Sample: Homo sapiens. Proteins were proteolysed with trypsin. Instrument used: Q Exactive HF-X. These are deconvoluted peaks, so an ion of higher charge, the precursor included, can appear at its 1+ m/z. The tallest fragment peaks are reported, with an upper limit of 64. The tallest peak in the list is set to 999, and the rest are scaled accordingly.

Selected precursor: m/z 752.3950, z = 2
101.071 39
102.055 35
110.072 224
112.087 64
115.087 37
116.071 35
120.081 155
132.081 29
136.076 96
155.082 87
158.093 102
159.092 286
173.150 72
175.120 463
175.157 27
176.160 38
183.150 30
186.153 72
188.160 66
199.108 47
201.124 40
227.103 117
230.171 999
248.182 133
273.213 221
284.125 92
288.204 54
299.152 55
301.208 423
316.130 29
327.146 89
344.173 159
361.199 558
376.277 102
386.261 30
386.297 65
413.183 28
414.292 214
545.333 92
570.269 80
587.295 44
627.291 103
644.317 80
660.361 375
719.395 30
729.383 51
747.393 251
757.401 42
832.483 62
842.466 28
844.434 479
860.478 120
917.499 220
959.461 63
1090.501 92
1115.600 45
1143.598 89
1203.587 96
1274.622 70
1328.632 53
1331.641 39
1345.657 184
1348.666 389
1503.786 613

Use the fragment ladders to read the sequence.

Precursor at m/z 752.3950 and 2+, hence neutral mass 1502.775 Da.

Start at 19.018 (water plus a proton) and follow the y series from the C-terminus:
y1 175.120: +156.102 = R
y2 361.199: +186.079 = W
y4 587.295: +226.096 = a gap (could be E + P, in either order)
y5 644.317: +57.022 = G
y6 757.401: +113.084 = L/I
y7 844.434: +87.033 = S
y8 959.461: +115.027 = D
y9 1090.501: +131.040 = M
y10 1203.587: +113.086 = L/I
Between the last y ion and the whole peptide (MH+): 300.20 = A with the terminal +229.16

Stepping through the b ions from the N-terminus, beginning from a proton (1.007):
b1 301.208: +300.201 = A with the terminal +229.16
b2 414.292: +113.084 = L/I
b3 545.333: +131.041 = M
b4 660.361: +115.028 = D
b5 747.393: +87.032 = S
b6 860.478: +113.085 = L/I
b7 917.499: +57.021 = G
b9 1143.598: +226.099 = a gap (could be E + P, in either order)
How far from the last b ion to MH+ minus water? 342.17 = a gap (could be R + W, in either order)

Combined: [TMT6plex]-ALMDSLG[gap 226.099]WR. These steps give only the mass of each gap. I and L are not distinguished.

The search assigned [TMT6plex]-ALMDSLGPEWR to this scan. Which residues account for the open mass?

226.099: PE, 226.095 by calculation
Calculated mass 1502.775 Da; observed 1502.775 Da.

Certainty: secure
Peak annotations:
* 102.055 = Imm-E
* 112.087 = Imm-R-NH3
* 155.082 = int(GP)
* 158.093 = y1-NH3
* 159.092 = Imm-W
* 175.120 = y1
* 199.108 = int(PE-CO)
* 201.124 = int(SL)
* 227.103 = int(PE)
* 230.171 = intact tag
* 273.213 = a1
* 284.125 = int(GPE)
* 301.208 = b1
* 316.130 = int(EW)
* 344.173 = y2-NH3
* 361.199 = y2
* 386.297 = a2
* 413.183 = int(PEW)
* 414.292 = b2
* 545.333 = b3
* 570.269 = y4-NH3
* 587.295 = y4
* 627.291 = y5-NH3
* 644.317 = y5
* 660.361 = b4
* 719.395 = a5
* 729.383 = b5-H2O
* 747.393 = b5
* 757.401 = y6
* 832.483 = a6
* 842.466 = b6-H2O
* 844.434 = y7
* 860.478 = b6
* 917.499 = b7
* 959.461 = y8
* 1090.501 = y9
* 1115.600 = a9
* 1143.598 = b9
* 1203.587 = y10
* 1503.786 = p